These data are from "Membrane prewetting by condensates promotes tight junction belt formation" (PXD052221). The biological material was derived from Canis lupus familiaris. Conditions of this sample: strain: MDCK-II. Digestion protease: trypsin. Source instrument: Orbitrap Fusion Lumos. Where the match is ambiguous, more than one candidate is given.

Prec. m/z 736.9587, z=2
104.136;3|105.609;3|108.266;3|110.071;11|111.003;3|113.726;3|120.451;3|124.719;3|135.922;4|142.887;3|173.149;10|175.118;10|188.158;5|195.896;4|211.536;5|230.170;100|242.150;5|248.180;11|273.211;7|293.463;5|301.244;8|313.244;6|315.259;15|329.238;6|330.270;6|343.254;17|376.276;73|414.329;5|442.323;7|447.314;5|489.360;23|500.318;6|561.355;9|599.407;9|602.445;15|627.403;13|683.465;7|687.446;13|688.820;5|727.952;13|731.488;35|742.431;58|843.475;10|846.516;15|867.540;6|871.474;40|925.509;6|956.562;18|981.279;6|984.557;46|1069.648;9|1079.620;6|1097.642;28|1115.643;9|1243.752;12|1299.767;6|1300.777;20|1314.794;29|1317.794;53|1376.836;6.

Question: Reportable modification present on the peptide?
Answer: Yes, namely acetylation on the N-terminus, a TMT 6/10/11-plex tag on K4 and a TMT 6/10/11-plex tag on K9.

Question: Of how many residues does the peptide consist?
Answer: 9 residues.

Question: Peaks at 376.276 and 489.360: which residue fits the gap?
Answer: The distance between the peaks is 113.084, which fits the residue mass of leucine or isoleucine (L/I), 113.084.

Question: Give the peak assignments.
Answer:
mz,ion
376.28,y1
489.36,y2
602.45,y3
731.49,y4
846.52,y5
687.45,y8++
627.40,b4
742.43,b5
871.47,b6
984.56,b7
1097.64,b8
242.15,a3
599.41,a4
843.48,a6
956.56,a7
1069.65,a8
727.95,prec-H2O++
230.17,cleaved tag

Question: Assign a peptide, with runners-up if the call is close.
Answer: {"[Acetyl]-GGLK[TMT6plex]DELLK[TMT6plex]": "99%"}

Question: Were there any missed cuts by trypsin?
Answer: The number of missed sites is 1: after K4.

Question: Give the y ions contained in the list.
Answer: y1, y2, y3, y4, y5 and y8.

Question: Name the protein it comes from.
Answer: Switch-associated protein 70 (SWAP70, A0A8C0MEP0), residues 2 to 10.

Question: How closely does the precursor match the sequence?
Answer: The mass error is +0.9 ppm, as the calculated m/z is 736.9581.